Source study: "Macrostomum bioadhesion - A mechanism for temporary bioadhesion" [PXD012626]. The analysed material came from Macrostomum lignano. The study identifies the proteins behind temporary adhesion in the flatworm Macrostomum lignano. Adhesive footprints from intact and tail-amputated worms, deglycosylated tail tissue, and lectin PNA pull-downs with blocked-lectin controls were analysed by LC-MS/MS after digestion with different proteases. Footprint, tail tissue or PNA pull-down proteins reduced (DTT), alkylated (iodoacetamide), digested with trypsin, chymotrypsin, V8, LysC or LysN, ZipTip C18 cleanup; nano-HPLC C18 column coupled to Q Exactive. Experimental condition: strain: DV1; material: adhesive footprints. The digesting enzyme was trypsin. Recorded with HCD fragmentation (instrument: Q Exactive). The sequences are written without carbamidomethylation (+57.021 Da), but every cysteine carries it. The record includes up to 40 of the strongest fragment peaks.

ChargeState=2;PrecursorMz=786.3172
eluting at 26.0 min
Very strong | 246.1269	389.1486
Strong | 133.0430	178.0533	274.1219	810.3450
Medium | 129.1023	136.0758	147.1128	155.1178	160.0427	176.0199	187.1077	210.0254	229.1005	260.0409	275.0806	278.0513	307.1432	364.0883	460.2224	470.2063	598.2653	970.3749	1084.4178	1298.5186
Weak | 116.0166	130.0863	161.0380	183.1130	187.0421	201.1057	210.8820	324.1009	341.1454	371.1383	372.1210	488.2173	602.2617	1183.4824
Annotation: {"a_2": 246.1269, "b_3": 389.1486, "y_7": 810.3450, "b_2": 274.1219, "a_1": 133.0430, "y_2": 307.1432, "y_5": 598.2653, "y_3": 470.2063, "y_9": 1084.4178, "y_8": 970.3749, "Imm-Y": 136.0758, "y_11": 1298.5186, "a_4": 460.2224, "y_1-H2O": 129.1023, "NC internal": 275.0806, "y_1": 147.1128, "y_1-NH3": 130.0863, "PDGA internal": 341.1454, "b_4": 488.2173, "b_3-H2O": 371.1383, "y_10": 1183.4824, "YC internal": 324.1009, "b_5": 602.2617}
Possible peptides:
1. CLDVNCPDGAYCK (confident, 99%)
Molecular formula: C63H98N18O23S3
Theoretical neutral mass: 1570.6214 Da
Precursor error: -1.0 ppm
Bonds covered: 9 of 12
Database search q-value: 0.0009
Precursor neutral mass: 1570.620 Da